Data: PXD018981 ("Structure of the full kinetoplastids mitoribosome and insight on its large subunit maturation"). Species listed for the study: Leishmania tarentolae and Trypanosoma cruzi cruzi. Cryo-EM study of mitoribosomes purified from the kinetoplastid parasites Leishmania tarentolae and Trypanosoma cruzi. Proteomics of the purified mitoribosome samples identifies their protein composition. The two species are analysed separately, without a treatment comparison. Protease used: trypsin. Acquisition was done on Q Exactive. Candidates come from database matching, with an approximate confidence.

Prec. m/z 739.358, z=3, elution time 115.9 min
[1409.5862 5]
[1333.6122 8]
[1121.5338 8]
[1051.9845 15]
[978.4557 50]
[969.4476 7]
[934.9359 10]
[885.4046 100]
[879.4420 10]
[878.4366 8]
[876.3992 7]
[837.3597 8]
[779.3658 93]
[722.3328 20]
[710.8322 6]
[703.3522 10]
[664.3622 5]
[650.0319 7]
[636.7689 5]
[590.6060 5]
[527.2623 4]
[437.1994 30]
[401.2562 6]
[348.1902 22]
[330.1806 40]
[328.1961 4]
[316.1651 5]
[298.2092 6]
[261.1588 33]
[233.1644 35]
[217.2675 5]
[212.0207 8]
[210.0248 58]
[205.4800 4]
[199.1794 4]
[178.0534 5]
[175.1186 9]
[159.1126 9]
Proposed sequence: LFSVPDHREIGQDAVDMMR, 99%
Formula: C94H150N28O30S2 | Calculated monoisotopic mass: 2215.0514 Da | Share of listed intensity explained: 72% | Backbone bonds with an ion: 10 of 18 | Neutral mass: 2215.052 Da
Fragment annotation:
mz,ion
885.4046,y15++
779.3658,y13++
978.4557,y17++
330.1806,b3-H2O
233.1644,a2
261.1588,b2
437.1994,y3
348.1902,b3
722.3328,y6
1051.9845,y18++
934.9359,y16++
175.1186,y1
837.3597,y7
876.3992,y15-H2O++
969.4476,y17-H2O++
710.8322,y12++